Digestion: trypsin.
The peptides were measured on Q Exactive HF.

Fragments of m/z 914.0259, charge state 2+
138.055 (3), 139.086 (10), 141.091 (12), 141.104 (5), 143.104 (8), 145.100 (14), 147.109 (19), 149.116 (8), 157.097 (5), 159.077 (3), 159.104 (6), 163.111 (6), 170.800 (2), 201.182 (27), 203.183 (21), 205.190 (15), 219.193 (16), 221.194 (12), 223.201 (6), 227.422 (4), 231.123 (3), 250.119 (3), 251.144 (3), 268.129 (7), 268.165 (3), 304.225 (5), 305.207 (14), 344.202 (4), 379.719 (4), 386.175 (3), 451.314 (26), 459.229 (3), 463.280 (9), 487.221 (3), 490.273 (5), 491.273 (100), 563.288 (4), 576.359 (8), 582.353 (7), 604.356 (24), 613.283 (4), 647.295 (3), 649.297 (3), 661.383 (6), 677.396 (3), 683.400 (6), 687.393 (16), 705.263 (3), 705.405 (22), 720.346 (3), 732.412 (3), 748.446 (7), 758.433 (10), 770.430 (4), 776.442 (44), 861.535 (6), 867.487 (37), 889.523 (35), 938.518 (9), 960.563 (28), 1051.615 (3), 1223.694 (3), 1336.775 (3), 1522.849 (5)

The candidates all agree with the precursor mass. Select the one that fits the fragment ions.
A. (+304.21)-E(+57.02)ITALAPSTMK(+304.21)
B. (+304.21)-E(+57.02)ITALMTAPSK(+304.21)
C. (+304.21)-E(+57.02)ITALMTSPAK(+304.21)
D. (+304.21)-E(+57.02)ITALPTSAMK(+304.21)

Choice A, (+304.21)-E(+57.02)ITALAPSTMK(+304.21). Matched ions (b and y): 15 for A, 10 for B, 10 for C and 11 for D.

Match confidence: 90%
Marked peaks:
491.273  b1
776.442  b4
867.487  y5
889.523  b5
960.563  b6
451.314  y1
604.356  b2
705.405  b3
687.393  b3-H2O
758.433  b4-H2O
938.518  y6
463.280  a1
576.359  a2
582.353  y2
748.446  a4
683.400  y3
770.430  y4
1051.615  y7
1336.775  y10
1223.694  y9